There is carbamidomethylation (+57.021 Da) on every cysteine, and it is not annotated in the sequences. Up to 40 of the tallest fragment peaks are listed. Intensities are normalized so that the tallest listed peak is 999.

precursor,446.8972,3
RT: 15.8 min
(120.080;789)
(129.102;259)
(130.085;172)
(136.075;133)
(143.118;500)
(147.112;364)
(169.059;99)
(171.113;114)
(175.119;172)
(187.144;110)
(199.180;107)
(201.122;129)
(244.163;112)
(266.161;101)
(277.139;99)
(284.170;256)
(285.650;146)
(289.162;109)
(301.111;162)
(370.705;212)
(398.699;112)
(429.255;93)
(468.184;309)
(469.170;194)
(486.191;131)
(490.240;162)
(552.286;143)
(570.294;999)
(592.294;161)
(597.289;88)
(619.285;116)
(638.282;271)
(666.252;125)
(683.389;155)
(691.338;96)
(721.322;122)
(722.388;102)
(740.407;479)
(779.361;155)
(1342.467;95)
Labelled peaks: 147.11 [y1 +K]; 284.17 [y2 +H]; 570.29 [y5 +GTQ]; 285.65 [y5++]; 683.39 [y6 +I]; 740.41 [y7 +G]; 370.71 [y7++]; 301.11 [b3 +QGD]; 486.19 [b5 +QG]; 129.10 [y1-H2O]; 130.09 [y1-NH3]; 266.16 [y2-H2O]; 552.29 [y5-H2O]; 277.14 [y5-NH3++]; 722.39 [y7-H2O]; 597.29 [y12-NH3++]; 169.06 [b2-NH3]; 468.18 [b5-H2O]; 469.17 [b5-NH3]; 638.28 [b7-H2O]; 143.12 [int(GI-CO)]; 171.11 [int(GI)]
Candidate: QGDQGIGIGTQHK
ID confidence: 99%
Chemical formula: C55H91N19O20
Precursor mass error: +0.7 ppm
Bond coverage: 7 of 12
Observed mass: 1337.670 Da

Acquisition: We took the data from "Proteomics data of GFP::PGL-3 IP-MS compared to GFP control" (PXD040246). Sampled organism(s): Caenorhabditis elegans. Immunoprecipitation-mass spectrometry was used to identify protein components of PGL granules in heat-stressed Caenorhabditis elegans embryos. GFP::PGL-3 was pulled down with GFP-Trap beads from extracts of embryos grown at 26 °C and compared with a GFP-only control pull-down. The sample: material: embryos; treatment: heat stress (26 °C); extract: GFP-Trap immunoprecipitation. The protease used was trypsin. Recorded with HCD fragmentation (instrument: Orbitrap Exploris 480).